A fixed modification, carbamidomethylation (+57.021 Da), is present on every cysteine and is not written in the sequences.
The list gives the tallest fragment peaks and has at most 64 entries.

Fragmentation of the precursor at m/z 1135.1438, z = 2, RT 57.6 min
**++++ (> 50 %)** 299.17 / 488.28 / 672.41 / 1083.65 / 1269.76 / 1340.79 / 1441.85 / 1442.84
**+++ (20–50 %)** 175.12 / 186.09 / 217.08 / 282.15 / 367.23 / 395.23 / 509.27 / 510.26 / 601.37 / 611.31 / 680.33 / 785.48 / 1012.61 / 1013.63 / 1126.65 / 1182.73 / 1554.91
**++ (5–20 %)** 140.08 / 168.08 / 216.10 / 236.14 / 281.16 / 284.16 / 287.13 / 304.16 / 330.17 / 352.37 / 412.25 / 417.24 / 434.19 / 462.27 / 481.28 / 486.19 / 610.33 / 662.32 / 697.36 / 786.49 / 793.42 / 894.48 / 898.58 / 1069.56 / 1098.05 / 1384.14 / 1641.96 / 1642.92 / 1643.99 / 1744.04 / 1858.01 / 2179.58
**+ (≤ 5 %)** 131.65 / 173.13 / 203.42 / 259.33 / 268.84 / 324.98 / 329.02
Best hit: QGLIDTSLTASVANLLAIAIER (0.99)
Modifications: none | Molecular formula: C99H173N27O33 | Calculated mass: 2268.2689 Da | Mass error: +1.8 ppm | Bonds covered: 19 of 21 | Protein match: Lysophosphatidic acid receptor 1 (LPAR1, Q92633) | Position in protein: 125-146 | Species: Homo sapiens | Precursor neutral mass: 2268.273 Da
Labelled peaks: 1083.65 y10 | 488.28 y4 | 1269.76 y12 | 1442.84 y14 isotope | 672.41 y6 | 1441.85 y14 | 299.17 b3 | 1340.79 y13 | 785.48 y7 | 1182.73 y11 | 175.12 y1 | 601.37 y5 | 509.27 b5-H2O | 611.31 b6-NH3 | 1012.61 y9 | 1554.91 y15 | 395.23 b4-NH3 | 1126.65 parent-NH3^2 | 217.08 internal-DT | 186.09 b2 | 510.26 b5-NH3 | 282.15 b3-NH3 | 1641.96 y16 | 281.16 b3-H2O | 168.08 b2-H2O | 304.16 y2 | 1858.01 y18 | 898.58 y8 | 417.24 y3 | 697.36 b7-H2O | 412.25 b4 | 330.17 internal-IDT | 1069.56 b11-H2O | 610.33 b6-H2O | 287.13 y2-NH3

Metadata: Species: Homo sapiens. Proteolysis was carried out with trypsin. The method of fragmentation was HCD.